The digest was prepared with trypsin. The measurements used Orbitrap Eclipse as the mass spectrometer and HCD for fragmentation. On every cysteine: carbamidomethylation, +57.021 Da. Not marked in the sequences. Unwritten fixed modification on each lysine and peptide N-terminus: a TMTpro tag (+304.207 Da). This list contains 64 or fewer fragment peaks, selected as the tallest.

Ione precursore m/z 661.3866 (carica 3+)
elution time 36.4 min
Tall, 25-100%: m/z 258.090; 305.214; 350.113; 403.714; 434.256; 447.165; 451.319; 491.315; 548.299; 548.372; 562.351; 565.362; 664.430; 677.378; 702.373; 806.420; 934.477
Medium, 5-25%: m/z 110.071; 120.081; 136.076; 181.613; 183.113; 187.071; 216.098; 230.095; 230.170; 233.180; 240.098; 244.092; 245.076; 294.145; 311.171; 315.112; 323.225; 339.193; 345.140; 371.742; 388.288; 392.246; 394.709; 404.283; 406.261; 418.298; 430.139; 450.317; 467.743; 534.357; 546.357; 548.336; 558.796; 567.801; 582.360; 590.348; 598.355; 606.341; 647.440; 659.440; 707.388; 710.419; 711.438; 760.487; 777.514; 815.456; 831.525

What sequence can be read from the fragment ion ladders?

Precursor: m/z 661.3866; charge: 3+; neutral mass: 1981.138 Da.

y ladder, starting at 19.018 for water plus a proton, read from the C-terminus:
y1 451.319: +432.301 = K(+304.21)
y2 565.362: +114.043 = N
y3 664.430: +99.068 = V
y4 777.514: +113.084 = L/I
Delta (MH+ - last y): 1204.63 = an unread stretch

b ions: N-terminus first, starting mass one proton (1.007):
b1 392.246: +391.239 = S with the terminal +304.21
b2 491.315: +99.069 = V
b3 562.351: +71.036 = A
b4 677.378: +115.027 = D
b5 806.420: +129.042 = E
b6 934.477: +128.057 = Q

From b 934.477, y 777.514 and the neutral mass: 271.16 = an unread stretch

These steps get as far as SVADEQ<271.16>LVNK, leaving the gaps open. Read L as L or I.

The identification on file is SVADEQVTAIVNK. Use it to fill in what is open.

271.16 = VTA (calculated 271.153)
The whole peptide comes to 1981.134 Da, against 1981.138 measured.

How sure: 0.99
What each peak is:
y(1): 451.319
y(2): 565.362
y(3): 664.430
y(4): 777.514
b(1): 392.246
b(2): 491.315
b(3): 562.351
b(4): 677.378
b(5): 806.420
b(6): 934.477
y(2)-NH3: 548.336
y(4)-NH3: 760.487
y(5)-NH3: 831.525
a(3): 534.357
whole tag: 305.214